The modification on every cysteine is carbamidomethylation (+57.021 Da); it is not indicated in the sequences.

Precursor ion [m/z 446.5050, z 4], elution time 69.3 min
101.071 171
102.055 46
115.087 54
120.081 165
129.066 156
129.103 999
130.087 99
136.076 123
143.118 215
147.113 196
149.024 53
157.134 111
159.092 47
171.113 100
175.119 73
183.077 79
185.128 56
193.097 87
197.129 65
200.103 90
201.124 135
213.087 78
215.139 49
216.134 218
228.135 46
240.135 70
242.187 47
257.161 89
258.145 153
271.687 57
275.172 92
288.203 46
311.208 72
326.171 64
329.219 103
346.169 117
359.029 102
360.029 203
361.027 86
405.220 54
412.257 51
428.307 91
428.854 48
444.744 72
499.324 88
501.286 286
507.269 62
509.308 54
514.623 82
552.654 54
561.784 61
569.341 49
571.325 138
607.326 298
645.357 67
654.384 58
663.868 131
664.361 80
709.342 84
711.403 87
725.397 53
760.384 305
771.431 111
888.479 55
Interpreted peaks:
147.113 y1 +K
275.172 y2 +Q
645.357 y6
760.384 y7 +D
888.479 y8 +K
444.744 y8++
501.286 y9++ +L
607.326 y11++ +PD
405.220 y11+++
663.868 y12++ +L
771.431 y14++ +SK
514.623 y14+++
571.325 y16+++ +GL
129.066 b2 +AG
129.103 y1-H2O
130.087 y1-NH3
257.161 y2-H2O
258.145 y2-NH3
101.071 a2
311.208 internal LSK-H2O
326.171 internal LPD
329.219 internal LSK
102.055 immonium E
Matches:
1. AGLSKLPDLKDAEAVQK	99%
PTMs: none
Formula: C78H135N21O26
Theoretical neutral mass: 1781.9887 Da
Backbone bonds with an ion: 11 of 16
Protein: Mitochondrial import receptor subunit TOM20 homolog (TOMM20, Q15388)
Protein's organism: Homo sapiens
Neutral mass: 1781.991 Da

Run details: Source organism: Homo sapiens. Sample conditions: strain: K562; material: nuclear fraction; extract: total protein; method: nanoLC-MS/MS Q Exactive Plus, data-dependent. The proteins had been digested by trypsin. Note that fragmentation was by HCD.